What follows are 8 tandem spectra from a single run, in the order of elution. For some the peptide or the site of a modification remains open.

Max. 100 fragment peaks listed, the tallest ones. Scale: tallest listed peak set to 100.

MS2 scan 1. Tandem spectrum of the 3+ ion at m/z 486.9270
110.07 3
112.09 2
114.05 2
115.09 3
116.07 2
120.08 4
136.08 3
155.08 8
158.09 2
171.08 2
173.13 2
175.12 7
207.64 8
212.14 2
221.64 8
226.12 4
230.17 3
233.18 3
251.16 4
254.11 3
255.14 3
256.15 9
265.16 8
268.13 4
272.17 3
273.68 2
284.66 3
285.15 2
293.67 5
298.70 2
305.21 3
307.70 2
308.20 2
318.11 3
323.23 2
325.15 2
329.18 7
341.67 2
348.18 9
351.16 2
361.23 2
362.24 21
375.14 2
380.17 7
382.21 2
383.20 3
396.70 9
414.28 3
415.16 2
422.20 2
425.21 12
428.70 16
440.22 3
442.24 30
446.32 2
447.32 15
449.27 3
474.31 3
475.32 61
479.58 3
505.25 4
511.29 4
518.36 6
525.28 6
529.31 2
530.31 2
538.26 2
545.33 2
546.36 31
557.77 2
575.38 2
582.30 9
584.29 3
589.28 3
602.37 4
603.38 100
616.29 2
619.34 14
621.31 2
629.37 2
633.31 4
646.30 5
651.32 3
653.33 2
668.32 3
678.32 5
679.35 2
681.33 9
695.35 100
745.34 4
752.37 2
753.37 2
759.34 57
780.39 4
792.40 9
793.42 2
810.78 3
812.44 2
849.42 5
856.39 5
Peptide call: [TMTpro]-GLAGPP[Oxidation]GM[Oxidation]P[Oxidation]GPR
Assignment confidence: medium
Fragment assignments: 112.09 imm. R-NH3; 155.08 int GP; 158.09 y1-NH3; 171.08 int P[Oxidation]G; 175.12 y1; 226.12 int AGP; 255.14 y2-NH3; 268.13 int GPP[Oxidation]; 272.17 y2; 305.21 tag ion; 318.11 int P[Oxidation]GM[Oxidation]; 325.15 int GPP[Oxidation]G; 348.18 y7-CH4SO++; 362.24 b1; 380.17 y7++; 396.70 y8-CH4SO++; 415.16 int PP[Oxidation]GM[Oxidation]; 425.21 y4-NH3; 428.70 y8++; 442.24 y4; 447.32 a2; 475.32 b2; 518.36 a3; 525.28 y5-CH4SO; 546.36 b3; 575.38 a4; 582.30 y6-CH4SO; 589.28 y5; 603.38 b4; 646.30 y6; 695.35 y7-CH4SO; 759.34 y7; 792.40 y8-CH4SO; 849.42 y9-CH4SO; 856.39 y8

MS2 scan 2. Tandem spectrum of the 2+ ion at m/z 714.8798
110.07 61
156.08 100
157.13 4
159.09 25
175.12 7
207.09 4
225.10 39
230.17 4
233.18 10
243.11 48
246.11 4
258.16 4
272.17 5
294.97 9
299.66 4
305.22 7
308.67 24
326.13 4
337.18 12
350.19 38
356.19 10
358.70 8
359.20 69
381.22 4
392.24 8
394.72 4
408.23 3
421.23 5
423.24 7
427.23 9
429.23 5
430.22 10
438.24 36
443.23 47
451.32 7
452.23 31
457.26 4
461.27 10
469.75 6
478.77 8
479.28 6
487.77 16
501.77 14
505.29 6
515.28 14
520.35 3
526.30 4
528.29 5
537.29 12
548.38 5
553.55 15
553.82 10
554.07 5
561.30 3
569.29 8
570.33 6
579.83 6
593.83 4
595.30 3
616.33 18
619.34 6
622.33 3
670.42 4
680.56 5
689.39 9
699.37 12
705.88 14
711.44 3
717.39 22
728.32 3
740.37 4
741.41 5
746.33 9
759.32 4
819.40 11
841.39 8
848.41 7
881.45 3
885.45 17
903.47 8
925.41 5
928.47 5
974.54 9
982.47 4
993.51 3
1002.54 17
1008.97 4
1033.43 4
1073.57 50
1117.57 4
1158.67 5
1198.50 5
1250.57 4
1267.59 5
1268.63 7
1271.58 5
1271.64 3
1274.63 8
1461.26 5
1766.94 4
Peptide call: [TMTpro]-SSHTWVALSH
Assignment confidence: high
Mods: a TMTpro tag on the N-terminus
Molecular formula: C58[13C]7H98N16[15N]2O18
Share of listed intensity explained: 52%
From protein: Sodium/potassium-transporting ATPase subunit alpha-3 (ATP1A3, P13637)
Fragment assignments: 110.07 imm. H; 156.08 y1; 159.09 imm. W; 225.10 y2-H2O; 243.11 y2; 356.19 y3; 392.24 b1; 427.23 y4; 443.23 b5-H2O++; 452.23 b5++; 461.27 b2-H2O; 479.28 b2; 501.77 b6++; 526.30 y5; 528.29 b7-H2O++; 537.29 b7++; 593.83 b8++; 616.33 b3; 689.39 a4; 699.37 b4-H2O; 705.88 precursor-H2O++; 717.39 b4; 885.45 b5-H2O; 903.47 b5; 974.54 a6; 1002.54 b6; 1073.57 b7

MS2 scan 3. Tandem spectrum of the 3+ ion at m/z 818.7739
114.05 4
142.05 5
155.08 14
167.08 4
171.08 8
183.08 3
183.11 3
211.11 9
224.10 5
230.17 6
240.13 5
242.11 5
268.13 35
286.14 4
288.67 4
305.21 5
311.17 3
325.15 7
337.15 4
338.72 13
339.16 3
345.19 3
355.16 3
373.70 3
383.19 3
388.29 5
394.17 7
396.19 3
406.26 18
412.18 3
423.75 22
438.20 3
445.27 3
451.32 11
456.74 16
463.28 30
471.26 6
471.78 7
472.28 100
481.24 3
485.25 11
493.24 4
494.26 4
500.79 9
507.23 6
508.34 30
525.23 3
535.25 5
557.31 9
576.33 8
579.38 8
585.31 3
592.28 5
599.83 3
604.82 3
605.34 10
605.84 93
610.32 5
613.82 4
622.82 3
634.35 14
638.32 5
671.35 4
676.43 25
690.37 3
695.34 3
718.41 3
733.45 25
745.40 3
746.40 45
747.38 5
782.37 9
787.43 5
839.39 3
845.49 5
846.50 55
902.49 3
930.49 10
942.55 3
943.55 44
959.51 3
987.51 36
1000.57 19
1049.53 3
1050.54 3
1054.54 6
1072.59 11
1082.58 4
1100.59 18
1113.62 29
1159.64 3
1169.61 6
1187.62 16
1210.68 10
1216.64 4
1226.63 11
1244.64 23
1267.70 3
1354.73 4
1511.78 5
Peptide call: [TMTpro]-TGP[Oxidation]P[Oxidation]GPSGISGPP[Oxidation]GPP[Oxidation]GPAGK[TMTpro]
Assignment confidence: medium
Fragment assignments: 155.08 int GP; 171.08 int GP[Oxidation]; 183.11 int PP[Oxidation]-CO; 211.11 int PP[Oxidation]; 224.10 int GPS-H2O; 242.11 int GPS; 268.13 int P[Oxidation]GP; 305.21 tag ion; 325.15 int GPP[Oxidation]G; 338.72 y4++; 339.16 int P[Oxidation]GPA; 355.16 int P[Oxidation]GPS; 396.19 int P[Oxidation]GPAG; 406.26 b1; 412.18 int P[Oxidation]GPSG; 423.75 y6++; 438.20 int P[Oxidation]GPP[Oxidation]G; 445.27 b2-H2O; 451.32 y1; 463.28 b2; 472.28 y7++; 493.24 int PP[Oxidation]GPAG; 500.79 y8++; 508.34 y2; 525.23 int P[Oxidation]P[Oxidation]GPSG; 535.25 int PP[Oxidation]GPP[Oxidation]G; 557.31 y9++; 576.33 b3; 579.38 y3; 605.84 y10++; 634.35 y11++; 676.43 y4; 718.41 a5; 733.45 y5; 746.40 b5; 846.50 y6; 902.49 a7; 930.49 b7; 943.55 y7; 959.51 a8; 987.51 b8; 1000.57 y8; 1072.59 a9; 1082.58 b9-H2O; 1100.59 b9; 1113.62 y9; 1169.61 b10-H2O; 1187.62 b10; 1210.68 y10; 1216.64 a11; 1226.63 b11-H2O; 1244.64 b11; 1267.70 y11; 1354.73 y12; 1511.78 b14

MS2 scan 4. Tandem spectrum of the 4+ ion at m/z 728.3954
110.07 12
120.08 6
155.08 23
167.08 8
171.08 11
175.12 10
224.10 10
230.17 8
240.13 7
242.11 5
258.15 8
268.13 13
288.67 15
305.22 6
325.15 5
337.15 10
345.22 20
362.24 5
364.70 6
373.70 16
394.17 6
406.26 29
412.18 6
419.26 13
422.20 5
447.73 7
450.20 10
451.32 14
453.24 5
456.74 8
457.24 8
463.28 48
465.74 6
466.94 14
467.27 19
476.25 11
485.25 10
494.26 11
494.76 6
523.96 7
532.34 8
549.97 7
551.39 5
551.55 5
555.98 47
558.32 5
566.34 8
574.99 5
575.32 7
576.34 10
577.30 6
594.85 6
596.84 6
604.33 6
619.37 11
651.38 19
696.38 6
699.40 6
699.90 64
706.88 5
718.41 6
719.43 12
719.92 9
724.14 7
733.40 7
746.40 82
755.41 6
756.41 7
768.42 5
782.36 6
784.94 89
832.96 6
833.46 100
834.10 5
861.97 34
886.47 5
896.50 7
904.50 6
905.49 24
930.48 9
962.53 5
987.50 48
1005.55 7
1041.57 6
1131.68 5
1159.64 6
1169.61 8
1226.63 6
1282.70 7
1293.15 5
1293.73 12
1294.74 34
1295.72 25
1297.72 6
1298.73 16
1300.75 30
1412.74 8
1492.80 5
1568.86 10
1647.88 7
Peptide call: [TMTpro]-SGVALPGAAGTPADSEAGLLEAARATPR
Assignment confidence: very low
Fragment assignments: 175.12 y1; 305.22 tag ion; 619.37 b4; 724.14 precursor-NH3++++

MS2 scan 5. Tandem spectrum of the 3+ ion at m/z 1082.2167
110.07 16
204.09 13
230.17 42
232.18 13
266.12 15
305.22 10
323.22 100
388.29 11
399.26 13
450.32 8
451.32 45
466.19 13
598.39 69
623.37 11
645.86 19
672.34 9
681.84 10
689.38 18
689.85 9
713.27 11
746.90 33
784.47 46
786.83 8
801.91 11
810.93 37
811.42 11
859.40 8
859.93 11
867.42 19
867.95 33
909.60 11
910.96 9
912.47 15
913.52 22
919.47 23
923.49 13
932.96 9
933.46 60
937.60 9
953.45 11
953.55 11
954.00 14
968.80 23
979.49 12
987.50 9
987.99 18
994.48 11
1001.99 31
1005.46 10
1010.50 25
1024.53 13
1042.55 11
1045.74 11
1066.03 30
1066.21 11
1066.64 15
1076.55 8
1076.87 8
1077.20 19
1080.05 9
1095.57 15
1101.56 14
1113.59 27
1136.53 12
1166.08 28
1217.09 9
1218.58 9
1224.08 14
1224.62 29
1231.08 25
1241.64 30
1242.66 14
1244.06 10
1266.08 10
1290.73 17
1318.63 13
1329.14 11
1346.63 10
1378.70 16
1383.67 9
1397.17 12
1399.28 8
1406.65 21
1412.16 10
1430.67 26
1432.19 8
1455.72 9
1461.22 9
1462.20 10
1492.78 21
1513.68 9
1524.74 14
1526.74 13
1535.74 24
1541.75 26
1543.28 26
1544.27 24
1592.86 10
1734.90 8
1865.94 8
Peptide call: RRAVTFSNWNFLEPASPGGC[Carbamidomethyl]VAMSTGK[TMTpro]
Assignment confidence: low
Fragment assignments: 305.22 tag ion; 451.32 y1; 681.84 b11-NH3++; 746.90 b12++; 811.42 b13++; 859.93 b14++; 933.46 y16++; 987.50 b17++; 1076.55 precursor-NH3+++; 1101.56 b9-NH3; 1266.08 b23-H2O++; 1318.63 b24++; 1455.72 y12; 1492.78 b12; 1526.74 y13; 1535.74 y26-H2O++; 1865.94 y16

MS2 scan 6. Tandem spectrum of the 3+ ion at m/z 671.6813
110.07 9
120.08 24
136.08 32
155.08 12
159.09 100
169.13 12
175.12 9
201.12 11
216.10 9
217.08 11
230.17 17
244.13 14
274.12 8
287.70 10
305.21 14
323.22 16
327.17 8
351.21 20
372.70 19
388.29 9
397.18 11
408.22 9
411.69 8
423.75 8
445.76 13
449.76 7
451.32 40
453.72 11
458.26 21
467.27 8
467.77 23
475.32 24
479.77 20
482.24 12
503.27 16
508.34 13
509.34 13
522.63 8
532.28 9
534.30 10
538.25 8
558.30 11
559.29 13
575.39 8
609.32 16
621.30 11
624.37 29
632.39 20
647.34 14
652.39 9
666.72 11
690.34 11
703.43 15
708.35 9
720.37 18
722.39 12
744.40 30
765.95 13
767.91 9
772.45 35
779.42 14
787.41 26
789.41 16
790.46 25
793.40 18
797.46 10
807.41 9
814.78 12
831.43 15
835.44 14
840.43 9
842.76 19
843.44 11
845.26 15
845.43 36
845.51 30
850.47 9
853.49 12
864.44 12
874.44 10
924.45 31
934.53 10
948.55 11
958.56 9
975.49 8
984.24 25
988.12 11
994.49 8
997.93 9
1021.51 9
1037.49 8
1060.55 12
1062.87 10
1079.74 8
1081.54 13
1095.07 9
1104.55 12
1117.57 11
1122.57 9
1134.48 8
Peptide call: [TMTpro]-VLDASWYSPGTR[Deamidated]EAR
Assignment confidence: medium
Fragment assignments: 136.08 imm. Y; 159.09 imm. W; 175.12 y1; 305.21 tag ion; 532.28 y4; 632.39 b3; 690.34 y6; 703.43 b4; 772.45 b5-H2O; 787.41 y7; 790.46 b5; 874.44 y8; 1037.49 y9

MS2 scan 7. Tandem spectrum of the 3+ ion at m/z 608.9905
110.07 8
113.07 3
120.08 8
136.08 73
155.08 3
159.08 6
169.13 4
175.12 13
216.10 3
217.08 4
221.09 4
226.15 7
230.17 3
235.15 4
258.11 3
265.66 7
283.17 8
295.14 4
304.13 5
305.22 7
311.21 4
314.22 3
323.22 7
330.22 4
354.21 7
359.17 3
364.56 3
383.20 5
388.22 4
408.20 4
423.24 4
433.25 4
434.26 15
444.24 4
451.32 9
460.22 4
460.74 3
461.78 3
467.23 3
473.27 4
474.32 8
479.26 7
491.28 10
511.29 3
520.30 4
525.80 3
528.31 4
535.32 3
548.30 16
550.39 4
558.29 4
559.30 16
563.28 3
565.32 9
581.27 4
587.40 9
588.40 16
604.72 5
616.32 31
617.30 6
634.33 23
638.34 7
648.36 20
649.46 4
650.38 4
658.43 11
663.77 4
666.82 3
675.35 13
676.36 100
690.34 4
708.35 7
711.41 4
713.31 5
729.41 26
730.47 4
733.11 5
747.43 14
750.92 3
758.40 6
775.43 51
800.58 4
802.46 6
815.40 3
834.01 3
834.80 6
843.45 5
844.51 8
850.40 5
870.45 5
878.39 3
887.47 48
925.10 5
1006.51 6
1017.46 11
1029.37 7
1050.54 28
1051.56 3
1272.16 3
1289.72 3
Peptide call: no reliable match

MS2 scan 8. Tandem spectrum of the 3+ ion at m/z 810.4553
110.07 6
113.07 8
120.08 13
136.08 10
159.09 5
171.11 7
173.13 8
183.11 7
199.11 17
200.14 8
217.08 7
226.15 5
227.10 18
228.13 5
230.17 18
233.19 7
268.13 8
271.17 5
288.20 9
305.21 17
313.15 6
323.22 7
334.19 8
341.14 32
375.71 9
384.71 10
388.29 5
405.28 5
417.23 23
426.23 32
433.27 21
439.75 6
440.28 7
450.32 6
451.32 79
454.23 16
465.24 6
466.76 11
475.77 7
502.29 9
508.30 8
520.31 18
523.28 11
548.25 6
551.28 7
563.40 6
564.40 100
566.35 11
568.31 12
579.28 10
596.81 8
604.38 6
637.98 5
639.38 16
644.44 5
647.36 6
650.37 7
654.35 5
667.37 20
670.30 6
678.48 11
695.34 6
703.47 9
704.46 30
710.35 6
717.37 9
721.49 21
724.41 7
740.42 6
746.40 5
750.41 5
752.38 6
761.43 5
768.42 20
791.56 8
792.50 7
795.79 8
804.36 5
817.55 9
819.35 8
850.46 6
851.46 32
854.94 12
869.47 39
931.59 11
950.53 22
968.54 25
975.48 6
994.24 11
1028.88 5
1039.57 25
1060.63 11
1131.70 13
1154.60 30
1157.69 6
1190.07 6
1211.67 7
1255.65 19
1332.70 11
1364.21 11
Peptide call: [TMTpro]-QSFTTVADTPEN[Deamidated]LRLK[TMTpro]
Assignment confidence: fairly high
Mods: a TMTpro tag on the N-terminus, deamidation on N12 and a TMTpro tag on K16
Molecular formula: C95[13C]14H179N23[15N]4O34
Share of listed intensity explained: 48%
From protein: Isoform 2 of Nebulette (NEBL, O76041-2)
Fragment assignments: 120.08 imm. F; 171.11 int VA; 199.11 int TP; 217.08 int DT; 227.10 int PE; 305.21 tag ion; 405.28 a1; 433.27 b1; 451.32 y1; 502.29 b2-H2O; 520.31 b2; 564.40 y2; 639.38 a3; 667.37 b3; 703.47 y3-NH3; 740.42 a4; 750.41 b4-H2O; 768.42 b4; 851.46 b5-H2O; 869.47 b5; 931.59 y5-NH3; 950.53 b6-H2O; 968.54 b6; 1039.57 b7; 1060.63 y6-NH3; 1154.60 b8; 1157.69 y7-NH3; 1255.65 b9

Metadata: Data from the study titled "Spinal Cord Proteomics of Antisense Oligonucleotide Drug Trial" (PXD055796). The origin of the sample is Homo sapiens. Urea lysis, LysC/trypsin digestion, HLB desalting, TMT labelling with a pooled internal standard per batch, high-pH reversed-phase offline fractionation, nano C18 180-min gradient, data-dependent HCD MS/MS on Orbitrap Astral. Sample conditions: run type: fraction series; material: spinal cord tissue; extract: high-pH reversed-phase peptide fraction; fraction: 86. Proteolytic enzyme: trypsin. Acquired on Orbitrap Astral with HCD.